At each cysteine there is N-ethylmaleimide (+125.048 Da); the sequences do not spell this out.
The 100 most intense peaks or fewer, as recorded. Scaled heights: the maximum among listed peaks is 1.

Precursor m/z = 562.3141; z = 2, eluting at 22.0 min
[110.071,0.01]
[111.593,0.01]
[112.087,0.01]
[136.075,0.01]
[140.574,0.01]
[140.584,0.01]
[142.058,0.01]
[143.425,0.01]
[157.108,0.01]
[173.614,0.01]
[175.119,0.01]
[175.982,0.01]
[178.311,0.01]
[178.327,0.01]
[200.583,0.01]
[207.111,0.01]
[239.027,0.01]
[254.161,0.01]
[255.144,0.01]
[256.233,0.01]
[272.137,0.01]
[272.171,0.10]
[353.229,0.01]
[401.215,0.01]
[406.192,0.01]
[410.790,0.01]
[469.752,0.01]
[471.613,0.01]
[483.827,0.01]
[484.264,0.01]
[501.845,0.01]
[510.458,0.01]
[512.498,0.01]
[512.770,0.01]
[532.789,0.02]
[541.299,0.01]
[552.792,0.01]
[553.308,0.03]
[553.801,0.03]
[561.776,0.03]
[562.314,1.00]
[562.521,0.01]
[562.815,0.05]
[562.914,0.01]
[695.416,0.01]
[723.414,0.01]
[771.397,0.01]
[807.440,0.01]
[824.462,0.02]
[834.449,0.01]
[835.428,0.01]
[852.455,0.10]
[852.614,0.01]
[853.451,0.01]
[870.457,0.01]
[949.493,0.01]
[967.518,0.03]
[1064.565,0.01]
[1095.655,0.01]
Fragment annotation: y1 175.119, y2 272.171, y3 401.215, y6 771.397, y8 967.518, y8^2+ 484.264, b2 254.161, b3 353.229, b6 723.414, b7 852.455, y1-H2O 157.108, y2-NH3 255.144, b7-H2O 834.449, b7-NH3 835.428, a6 695.416, a7 824.462, precursor-H2O^2+ 553.308, precursor-NH3^2+ 553.801, precursor^2+ 562.314, immonium R-NH3 112.087, precursor^2+ M+1 562.815
Ranked matches:
1) RPVLQEEPR	99%
Modifications: none; Molecular formula: C48H82N16O15; Monoisotopic mass: 1122.6146 Da; Error: -0.8 ppm; Matched intensity: 91%; Bonds covered: 6 of 8; Protein: Uncharacterized protein (FGENESH: predicted gene_15.223, A0A0K3CUW2); Organism: Rhodotorula toruloides; Residues whose order the peaks leave open: L4-E6

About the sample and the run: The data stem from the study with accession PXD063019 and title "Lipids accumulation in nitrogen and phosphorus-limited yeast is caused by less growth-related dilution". Species in the dataset: Yarrowia lipolytica and Rhodotorula toruloides. Recorded for this sample: strain: IFO0880; material: cells; method: label-free data-dependent acquisition, Orbitrap Fusion Lumos. Digestion of the proteins employed trypsin. Fragmentation was carried out by HCD.